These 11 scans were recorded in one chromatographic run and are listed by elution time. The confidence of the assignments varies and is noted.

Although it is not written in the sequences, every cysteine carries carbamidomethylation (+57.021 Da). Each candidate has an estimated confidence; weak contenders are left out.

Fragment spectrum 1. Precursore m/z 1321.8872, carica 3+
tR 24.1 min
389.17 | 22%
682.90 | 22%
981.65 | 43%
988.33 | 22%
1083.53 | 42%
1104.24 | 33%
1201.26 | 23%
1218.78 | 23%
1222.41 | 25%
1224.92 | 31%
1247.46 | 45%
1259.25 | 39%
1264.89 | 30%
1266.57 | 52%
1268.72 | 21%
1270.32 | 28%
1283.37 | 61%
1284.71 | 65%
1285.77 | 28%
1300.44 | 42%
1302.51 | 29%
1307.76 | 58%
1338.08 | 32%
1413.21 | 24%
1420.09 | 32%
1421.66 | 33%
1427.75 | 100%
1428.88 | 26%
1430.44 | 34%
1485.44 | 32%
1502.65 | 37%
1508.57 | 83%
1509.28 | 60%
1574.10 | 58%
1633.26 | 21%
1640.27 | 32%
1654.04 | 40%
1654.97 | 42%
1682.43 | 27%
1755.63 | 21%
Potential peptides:
1. KQSGDDSFDEGSVSESESESEGGQAEEEKEEAEEALK at M+1 (35%)
2. KQ(deam)SGDDSFDEGSVSESESESEGGQAEEEKEEAEEALK (15%)
Either deamidation, or the instrument picked a heavier isotope.
Identified fragments, assuming the first: 981.65 (y18++) | 1201.26 (y34-H2O+++) | 1421.66 (b14-H2O+) | 1427.75 (y27++)

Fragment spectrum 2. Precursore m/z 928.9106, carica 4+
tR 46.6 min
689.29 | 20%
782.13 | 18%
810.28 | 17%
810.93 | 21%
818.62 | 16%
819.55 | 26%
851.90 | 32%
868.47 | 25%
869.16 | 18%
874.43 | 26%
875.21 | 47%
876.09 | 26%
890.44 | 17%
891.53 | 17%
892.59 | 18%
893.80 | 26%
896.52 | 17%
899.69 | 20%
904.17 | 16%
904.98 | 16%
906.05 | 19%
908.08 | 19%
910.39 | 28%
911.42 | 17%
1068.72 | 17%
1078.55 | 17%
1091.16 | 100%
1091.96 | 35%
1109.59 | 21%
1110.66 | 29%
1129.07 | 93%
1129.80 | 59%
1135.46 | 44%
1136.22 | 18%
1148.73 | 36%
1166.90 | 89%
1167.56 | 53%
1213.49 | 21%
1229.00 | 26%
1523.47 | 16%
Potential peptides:
1. TLINPKPCGQFCCCEVQGCEREDAISYYTR at M+1 (95%)
Identified fragments: 689.29 (y5+) | 782.13 (y12++) | 810.28 (y13++) | 819.55 (y19+++) | 868.47 (y20+++) | 869.16 (b14++) | 874.43 (y14++) | 896.52 (a8+) | 1068.72 (y17++) | 1091.16 (y26+++) | 1109.59 (b10+) | 1129.07 (y27+++) | 1148.73 (y18++) | 1166.90 (y28+++) | 1523.47 (y24++)

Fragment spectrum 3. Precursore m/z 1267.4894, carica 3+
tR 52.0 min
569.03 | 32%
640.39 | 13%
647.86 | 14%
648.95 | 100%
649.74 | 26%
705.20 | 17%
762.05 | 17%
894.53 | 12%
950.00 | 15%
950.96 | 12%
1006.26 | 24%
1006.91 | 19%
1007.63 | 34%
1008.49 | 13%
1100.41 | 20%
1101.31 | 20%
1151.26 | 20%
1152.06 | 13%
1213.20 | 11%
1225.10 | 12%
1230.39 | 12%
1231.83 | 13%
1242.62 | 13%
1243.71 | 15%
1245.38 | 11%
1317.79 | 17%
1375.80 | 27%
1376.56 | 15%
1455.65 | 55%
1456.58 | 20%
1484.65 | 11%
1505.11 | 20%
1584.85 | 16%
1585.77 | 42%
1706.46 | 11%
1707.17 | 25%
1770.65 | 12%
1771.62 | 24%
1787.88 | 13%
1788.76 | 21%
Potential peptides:
1. CVENECVCDEGFTGEDCSELICPNDCFDRGR at M+1 (50%)
2. CVENECVCDEGFTGEDCSELICPN(deam)DCFDRGR (5%)
Either deamidation, or the instrument picked a heavier isotope.
Identified fragments, assuming the first: 569.03 (y9++) | 648.95 (y10++) | 950.00 (y15++) | 1007.63 (y16++) | 1100.41 (y18++) | 1151.26 (y19++) | 1243.71 (b21-H2O++) | 1317.79 (y22++) | 1584.85 (y26++) | 1706.46 (y28++ or b28++) | 1770.65 (y29++)

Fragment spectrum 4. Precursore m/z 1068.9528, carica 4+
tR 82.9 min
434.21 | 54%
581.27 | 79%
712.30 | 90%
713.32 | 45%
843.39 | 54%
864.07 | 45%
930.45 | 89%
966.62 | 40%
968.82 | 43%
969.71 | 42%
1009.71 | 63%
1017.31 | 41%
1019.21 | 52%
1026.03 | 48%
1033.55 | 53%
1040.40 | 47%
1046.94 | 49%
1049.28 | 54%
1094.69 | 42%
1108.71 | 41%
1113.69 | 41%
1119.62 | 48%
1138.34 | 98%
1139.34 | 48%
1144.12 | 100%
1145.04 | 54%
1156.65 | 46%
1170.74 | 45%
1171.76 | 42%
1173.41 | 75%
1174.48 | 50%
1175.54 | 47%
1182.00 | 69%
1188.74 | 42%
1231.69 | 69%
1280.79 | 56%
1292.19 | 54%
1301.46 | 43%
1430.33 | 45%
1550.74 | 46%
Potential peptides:
1. EGVMEFLLANHPLDCPICDQGGECDLQDQSMMFGSDR at M+1 (70%)
2. EGVMEFLLAN(deam)HPLDCPICDQGGECDLQDQSMMFGSDR (10%)
3. EGVMEFLLANHPLDCPICDQ(deam)GGECDLQDQSMMFGSDR (5%)
Identified fragments, assuming the first: 434.21 (y4+) | 581.27 (y5+) | 712.30 (y6+) | 713.32 (y6+ isotope) | 843.39 (y7+) | 864.07 (b15++) | 930.45 (y8+) | 1049.28 (b18++) | 1170.74 (b20++) | 1173.41 (y10+) | 1174.48 (y10+ isotope) | 1292.19 (b23++) | 1301.46 (y11+)

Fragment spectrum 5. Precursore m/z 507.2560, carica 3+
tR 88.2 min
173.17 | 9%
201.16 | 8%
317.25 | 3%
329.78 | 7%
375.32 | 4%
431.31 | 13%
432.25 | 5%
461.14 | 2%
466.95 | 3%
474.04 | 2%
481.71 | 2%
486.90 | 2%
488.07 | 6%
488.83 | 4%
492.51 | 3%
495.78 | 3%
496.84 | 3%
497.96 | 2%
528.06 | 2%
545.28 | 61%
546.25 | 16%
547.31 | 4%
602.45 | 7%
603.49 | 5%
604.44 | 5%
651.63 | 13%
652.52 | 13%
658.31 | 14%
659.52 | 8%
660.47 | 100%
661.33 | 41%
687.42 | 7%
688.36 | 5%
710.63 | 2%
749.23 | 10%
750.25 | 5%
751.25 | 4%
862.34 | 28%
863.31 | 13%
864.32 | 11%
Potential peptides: unknown

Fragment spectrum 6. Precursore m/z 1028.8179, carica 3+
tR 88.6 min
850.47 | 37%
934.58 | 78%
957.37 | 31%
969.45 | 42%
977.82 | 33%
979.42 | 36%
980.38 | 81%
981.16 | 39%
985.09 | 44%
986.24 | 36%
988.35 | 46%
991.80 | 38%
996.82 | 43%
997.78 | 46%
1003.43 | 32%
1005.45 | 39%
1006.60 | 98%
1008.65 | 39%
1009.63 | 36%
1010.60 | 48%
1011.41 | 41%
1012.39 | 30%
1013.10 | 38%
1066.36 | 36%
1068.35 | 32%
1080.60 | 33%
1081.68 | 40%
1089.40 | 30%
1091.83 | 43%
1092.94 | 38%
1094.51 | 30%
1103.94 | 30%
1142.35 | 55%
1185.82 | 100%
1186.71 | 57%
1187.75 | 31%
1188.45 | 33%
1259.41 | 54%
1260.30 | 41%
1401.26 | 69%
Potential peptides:
1. APDPWFSTYDSTCQIAQ(deam)EIAEKIQER (25%)
2. APDPWFSTYDSTCQ(deam)IAQEIAEKIQER (25%)
3. APDPWFSTYDSTCQIAQEIAEKIQER at M+1 (20%)
4. APDPWFSTYDSTCQIAQEIAEKIQ(deam)ER (10%)
Identified fragments, assuming the first: 1010.60 (y17++) | 1142.35 (b20++ or y19++) | 1401.26 (y23++)

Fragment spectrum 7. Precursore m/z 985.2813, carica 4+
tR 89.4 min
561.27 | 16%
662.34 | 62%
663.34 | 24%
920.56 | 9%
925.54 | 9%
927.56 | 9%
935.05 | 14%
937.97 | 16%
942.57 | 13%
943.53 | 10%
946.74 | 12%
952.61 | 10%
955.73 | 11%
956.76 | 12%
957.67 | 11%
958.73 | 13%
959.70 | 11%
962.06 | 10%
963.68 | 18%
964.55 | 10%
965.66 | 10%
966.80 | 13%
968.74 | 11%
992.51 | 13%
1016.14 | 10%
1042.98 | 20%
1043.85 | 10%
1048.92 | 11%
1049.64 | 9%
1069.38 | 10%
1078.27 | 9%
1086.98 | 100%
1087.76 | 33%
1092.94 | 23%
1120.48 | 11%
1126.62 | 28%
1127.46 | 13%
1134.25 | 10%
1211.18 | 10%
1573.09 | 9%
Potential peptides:
1. NEPVDRPPVLLIANSQNILATYLSGAQVSTITPTSTR at M+1 (35%)
2. N(deam)EPVDRPPVLLIANSQNILATYLSGAQVSTITPTSTR (5%)
3. NEPVDRPPVLLIANSQN(deam)ILATYLSGAQVSTITPTSTR (5%)
4. NEPVDRPPVLLIAN(deam)SQNILATYLSGAQVSTITPTSTR (5%)
Identified fragments, assuming the first: 561.27 (y5+) | 662.34 (y6+) | 663.34 (y6+ isotope) | 927.56 (y18++) | 963.68 (y9+) | 964.55 (y9+ isotope) | 1042.98 (b19++) | 1078.27 (b20++) | 1573.09 (b30-H2O++)

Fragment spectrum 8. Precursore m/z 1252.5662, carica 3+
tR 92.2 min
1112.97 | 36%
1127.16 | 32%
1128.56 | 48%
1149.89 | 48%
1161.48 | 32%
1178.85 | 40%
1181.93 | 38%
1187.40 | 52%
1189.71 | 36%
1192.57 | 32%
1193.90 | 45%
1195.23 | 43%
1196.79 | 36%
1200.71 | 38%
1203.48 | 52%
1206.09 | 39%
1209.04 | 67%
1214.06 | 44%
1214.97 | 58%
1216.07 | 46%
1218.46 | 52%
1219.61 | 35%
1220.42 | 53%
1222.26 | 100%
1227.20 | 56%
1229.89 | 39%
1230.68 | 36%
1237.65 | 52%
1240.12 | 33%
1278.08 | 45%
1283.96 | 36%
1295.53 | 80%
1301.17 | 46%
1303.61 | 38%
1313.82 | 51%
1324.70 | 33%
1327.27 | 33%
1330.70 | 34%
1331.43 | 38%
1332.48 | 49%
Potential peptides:
1. PRCSAEEGPSEEVAEEKSYQCELTVDDVM(ox)PAVK (25%)
2. GRECQCGLEASSVYSDHTNANSLPFLM(ox)DLPSAGR (5%)
The evidence is split between these peptides.
Identified fragments, assuming the first: 1203.48 (y11+) | 1214.06 (y21++) | 1332.48 (y12+)

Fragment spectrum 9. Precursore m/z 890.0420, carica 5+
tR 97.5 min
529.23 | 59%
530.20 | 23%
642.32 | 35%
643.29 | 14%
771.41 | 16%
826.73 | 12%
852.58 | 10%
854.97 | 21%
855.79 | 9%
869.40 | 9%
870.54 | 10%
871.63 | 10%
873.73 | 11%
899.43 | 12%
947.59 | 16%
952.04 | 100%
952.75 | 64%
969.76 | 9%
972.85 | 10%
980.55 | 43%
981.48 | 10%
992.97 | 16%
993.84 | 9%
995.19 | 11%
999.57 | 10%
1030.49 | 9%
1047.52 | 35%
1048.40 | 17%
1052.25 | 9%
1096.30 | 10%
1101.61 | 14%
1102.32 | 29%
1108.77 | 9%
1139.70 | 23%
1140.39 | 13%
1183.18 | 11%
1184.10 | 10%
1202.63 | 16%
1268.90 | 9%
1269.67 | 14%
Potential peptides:
1. AQDTAELFFEDVRLPANALLGEENKGFYYLMQELPQER at M+1 (55%)
Identified fragments: 529.23 (y4+) | 530.20 (y4+ isotope) | 642.32 (y5+) | 643.29 (y5+ isotope) | 771.41 (y6+) | 899.43 (y7+) | 992.97 (b27+++) | 995.19 (b18++) | 1030.49 (y8+) | 1047.52 (b28+++) | 1101.61 (b29+++) | 1183.18 (b31+++) | 1268.90 (b33+++)

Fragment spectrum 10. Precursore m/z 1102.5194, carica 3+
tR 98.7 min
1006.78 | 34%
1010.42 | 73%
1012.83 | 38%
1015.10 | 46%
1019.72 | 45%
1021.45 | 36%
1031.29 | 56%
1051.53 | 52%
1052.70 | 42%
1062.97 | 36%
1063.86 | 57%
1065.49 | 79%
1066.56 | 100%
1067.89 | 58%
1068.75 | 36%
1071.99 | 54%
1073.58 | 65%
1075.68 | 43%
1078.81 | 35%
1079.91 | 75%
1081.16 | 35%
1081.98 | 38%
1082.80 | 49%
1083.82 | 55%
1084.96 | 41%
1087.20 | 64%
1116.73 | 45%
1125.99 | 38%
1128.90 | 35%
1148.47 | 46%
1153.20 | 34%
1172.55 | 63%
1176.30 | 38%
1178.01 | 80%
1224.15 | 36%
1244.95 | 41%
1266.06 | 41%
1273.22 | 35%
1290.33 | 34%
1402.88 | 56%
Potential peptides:
1. GSQFIINHLQMDDITCYWENLLTDYSK at M+1 (35%)
Identified fragments: 1273.22 (y20++) | 1290.33 (b21++)

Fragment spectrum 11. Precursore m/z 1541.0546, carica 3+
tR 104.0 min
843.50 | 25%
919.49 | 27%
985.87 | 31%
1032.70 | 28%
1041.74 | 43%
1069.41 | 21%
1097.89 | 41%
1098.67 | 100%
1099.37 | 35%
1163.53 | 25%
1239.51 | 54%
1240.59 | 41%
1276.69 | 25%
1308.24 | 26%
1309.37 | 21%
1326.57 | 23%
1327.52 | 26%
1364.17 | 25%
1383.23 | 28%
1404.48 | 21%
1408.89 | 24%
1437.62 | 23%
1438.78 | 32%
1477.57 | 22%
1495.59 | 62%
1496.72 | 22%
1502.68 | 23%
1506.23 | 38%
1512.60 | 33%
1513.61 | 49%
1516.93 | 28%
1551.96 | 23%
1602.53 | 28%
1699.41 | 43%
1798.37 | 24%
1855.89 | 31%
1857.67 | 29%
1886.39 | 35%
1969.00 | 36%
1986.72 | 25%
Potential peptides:
1. SSCSLSACTDGISWPFVLLIMPLVVWVYSTDTNFSDMFWS at M+2 (60%)
Identified fragments: 919.49 (y7+) | 1041.74 (b19++) | 1069.41 (b10+) | 1097.89 (b20++) | 1163.53 (b21++) | 1239.51 (b12+) | 1240.59 (b12+ isotope) | 1326.57 (b13+) | 1437.62 (y12+) | 1512.60 (b14+) | 1855.89 (b17+) | 1969.00 (b18+)

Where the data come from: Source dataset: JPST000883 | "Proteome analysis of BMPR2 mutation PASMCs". Sampled organism(s): Mus musculus. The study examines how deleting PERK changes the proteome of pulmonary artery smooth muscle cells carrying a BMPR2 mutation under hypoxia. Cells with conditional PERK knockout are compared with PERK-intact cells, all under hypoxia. Conditions of this sample: material: pulmonary artery smooth muscle cells; treatment: hypoxia. Proteolysis: trypsin. The data come from Orbitrap Fusion ETD. Expect fragment mass errors of up to 0.5 m/z.